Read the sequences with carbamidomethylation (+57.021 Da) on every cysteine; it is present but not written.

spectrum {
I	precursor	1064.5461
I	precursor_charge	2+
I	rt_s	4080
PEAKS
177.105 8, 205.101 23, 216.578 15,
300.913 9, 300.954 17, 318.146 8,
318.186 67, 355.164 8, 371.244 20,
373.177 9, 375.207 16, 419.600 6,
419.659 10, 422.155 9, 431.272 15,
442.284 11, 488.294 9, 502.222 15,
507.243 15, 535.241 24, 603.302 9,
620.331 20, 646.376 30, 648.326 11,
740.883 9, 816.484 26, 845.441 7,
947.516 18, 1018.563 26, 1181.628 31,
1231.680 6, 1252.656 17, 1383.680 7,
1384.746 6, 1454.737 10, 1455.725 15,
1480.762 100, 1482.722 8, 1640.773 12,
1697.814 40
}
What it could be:
  GFIIGCPMAYAMGIGFAPVR (confidence 0.99)
Mods: only the fixed ones
Molecular formula: C98H150N24O23S3
Monoisotopic mass: 2127.0468 Da
Precursor error: +14.5 ppm
Intensity explained: 70%
Bond coverage: 13 of 19
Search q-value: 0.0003
Species: Brochothrix thermosphacta
Precursor neutral mass: 2127.078 Da
Order not fixed by the main ion series: G1-F2, P7-M8, G13-I14, G15-F16, P18-R20
Ions assigned:
* 371.244 = y3
* 442.284 = y4
* 646.376 = y6
* 816.484 = y8
* 947.516 = y9
* 1018.563 = y10
* 1181.628 = y11
* 1252.656 = y12
* 1480.762 = y14
* 740.883 = y14^2+
* 1697.814 = y16
* 205.101 = b2
* 318.186 = b3
* 431.272 = b4
* 488.294 = b5
* 648.326 = b6
* 1482.722 = b14
* 177.105 = a2
* 620.331 = a6
* 375.207 = int GIGF

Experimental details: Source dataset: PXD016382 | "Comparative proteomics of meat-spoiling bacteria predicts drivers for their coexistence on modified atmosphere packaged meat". The sample: material: bacterial cells; medium: meat simulation medium; time: exponential growth phase. Proteins were subjected to digestion with trypsin. Measured on Q Exactive HF-X (HCD).